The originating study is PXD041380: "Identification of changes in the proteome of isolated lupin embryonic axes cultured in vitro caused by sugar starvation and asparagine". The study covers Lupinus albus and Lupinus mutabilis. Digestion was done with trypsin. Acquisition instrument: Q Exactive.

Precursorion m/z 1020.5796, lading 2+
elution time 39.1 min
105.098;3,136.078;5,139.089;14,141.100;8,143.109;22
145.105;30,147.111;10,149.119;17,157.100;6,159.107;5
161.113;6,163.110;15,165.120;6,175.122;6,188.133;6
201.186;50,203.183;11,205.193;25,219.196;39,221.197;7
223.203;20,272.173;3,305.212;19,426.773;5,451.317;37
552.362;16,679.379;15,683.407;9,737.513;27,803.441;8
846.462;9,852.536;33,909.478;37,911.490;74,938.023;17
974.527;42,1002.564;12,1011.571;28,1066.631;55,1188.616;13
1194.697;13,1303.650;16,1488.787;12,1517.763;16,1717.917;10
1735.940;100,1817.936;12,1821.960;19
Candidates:
1. (itraq8)-K(itraq8)DVDGAYMTK(itraq8)	near certain
Molecular formula: C69[13C]21H150N21[15N]3O26S; Monoisotopic mass: 2039.1489 Da; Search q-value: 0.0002; Protein match: Keratin, type II cytoskeletal 1 (KRT1, P04264); Stretches of unproven order: V3-D4, G5-A6
Matched peaks: 136.078 [Imm-Y] | 305.212 [intact tag] | 451.317 [y1] | 552.362 [y2] | 679.379 [b7²⁺] | 683.407 [y3] | 737.513 [b1] | 846.462 [y4] | 852.536 [b2] | 974.527 [y6] | 1011.571 [precursor-H2O²⁺] | 1066.631 [b4] | 1188.616 [y8] | 1194.697 [b6] | 1303.650 [y9] | 1488.787 [b8]